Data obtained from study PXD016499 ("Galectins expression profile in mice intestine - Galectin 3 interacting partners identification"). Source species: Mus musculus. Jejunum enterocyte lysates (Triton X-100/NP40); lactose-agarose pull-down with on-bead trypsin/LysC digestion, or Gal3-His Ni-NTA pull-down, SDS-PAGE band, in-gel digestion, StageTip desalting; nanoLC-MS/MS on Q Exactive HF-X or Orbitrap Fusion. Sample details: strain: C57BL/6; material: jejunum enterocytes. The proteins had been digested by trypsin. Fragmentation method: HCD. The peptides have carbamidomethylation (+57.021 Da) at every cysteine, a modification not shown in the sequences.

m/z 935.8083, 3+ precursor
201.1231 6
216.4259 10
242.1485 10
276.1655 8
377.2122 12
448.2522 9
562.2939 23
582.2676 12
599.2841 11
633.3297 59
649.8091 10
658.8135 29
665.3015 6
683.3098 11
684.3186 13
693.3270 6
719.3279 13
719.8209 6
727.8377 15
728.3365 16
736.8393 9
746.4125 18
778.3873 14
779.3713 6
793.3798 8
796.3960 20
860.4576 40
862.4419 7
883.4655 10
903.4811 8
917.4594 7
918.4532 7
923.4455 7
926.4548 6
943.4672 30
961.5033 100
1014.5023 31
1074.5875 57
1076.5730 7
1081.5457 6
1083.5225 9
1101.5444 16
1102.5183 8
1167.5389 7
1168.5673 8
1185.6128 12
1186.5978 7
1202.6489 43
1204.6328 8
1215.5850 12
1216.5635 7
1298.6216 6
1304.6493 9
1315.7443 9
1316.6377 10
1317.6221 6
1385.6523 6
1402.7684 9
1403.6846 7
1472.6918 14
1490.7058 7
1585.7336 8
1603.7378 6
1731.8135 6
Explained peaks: 276.1655 is y2 +TR, 377.2122 is y3 +T, 448.2522 is y4 +A, 562.2939 is y5 +N, 633.3297 is y6 +A, 746.4125 is y7 +I, 860.4576 is y8 +N, 961.5033 is y9 +T, 1074.5875 is y10 +I, 1202.6489 is y11 +Q, 1315.7443 is y12 +L, 1402.7684 is y13 +S, 582.2676 is b5, 683.3098 is b6 +T, 796.3960 is b7 +I, 943.4672 is b8 +F, 1014.5023 is b9 +A, 1101.5444 is b10 +S, 1215.5850 is b11 +N, 1316.6377 is b12 +T, 658.8135 is b12²⁺, 1403.6846 is b13 +S, 1490.7058 is b14 +S, 1731.8135 is b16 +LQ, 1185.6128 is y11-NH3, 665.3015 is b6-H2O, 778.3873 is b7-H2O, 1083.5225 is b10-H2O, 599.2841 is b11-H2O²⁺, 1298.6216 is b12-H2O, 649.8091 is b12-H2O²⁺, 1385.6523 is b13-H2O, 693.3270 is b13-H2O²⁺, 1472.6918 is b14-H2O, 736.8393 is b14-H2O²⁺, 1585.7336 is b15-H2O, 793.3798 is b15-H2O²⁺, 201.1231 is internal SL, 242.1485 is internal LQ
Suggested sequence: (+26)-FAAEHTIFASNTSSLQITNIANATTR, probability 65%; else something else, probability 35%
Observed mass: 2804.403 Da